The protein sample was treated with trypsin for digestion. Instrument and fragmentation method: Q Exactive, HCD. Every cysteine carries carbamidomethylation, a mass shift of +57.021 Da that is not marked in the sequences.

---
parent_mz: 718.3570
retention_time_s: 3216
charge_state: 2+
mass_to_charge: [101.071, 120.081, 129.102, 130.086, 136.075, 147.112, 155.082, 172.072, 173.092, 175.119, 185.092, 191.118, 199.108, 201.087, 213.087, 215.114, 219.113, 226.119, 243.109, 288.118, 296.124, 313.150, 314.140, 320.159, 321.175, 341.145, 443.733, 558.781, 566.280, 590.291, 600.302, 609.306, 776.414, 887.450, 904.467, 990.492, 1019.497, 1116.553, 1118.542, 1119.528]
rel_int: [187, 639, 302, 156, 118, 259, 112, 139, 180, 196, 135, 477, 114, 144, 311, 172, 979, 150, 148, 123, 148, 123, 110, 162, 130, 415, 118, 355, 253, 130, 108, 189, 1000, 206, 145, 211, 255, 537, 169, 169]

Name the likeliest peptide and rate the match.
1. FATPDQPLSSASSK 99%

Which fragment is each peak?
immonium Q 101.071
immonium F 120.081
y1-H2O 129.102
y1-NH3 130.086
y1 147.112
int AT-H2O 155.082
int AT 173.092
int PD-CO 185.092
a2 191.118
int TP 199.108
int PD 213.087
b2 219.113
int QP 226.119
b3 320.159
y3 321.175
int PDQ 341.145
y9-H2O++ 443.733
y11++ 558.781
y6 566.280
y12-H2O++ 600.302
y12++ 609.306
y8 776.414
y9-NH3 887.450
y9 904.467
y10 1019.497
y11 1116.553

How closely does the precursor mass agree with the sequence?
With a calculated m/z of 718.3568, the error comes to +0.3 ppm.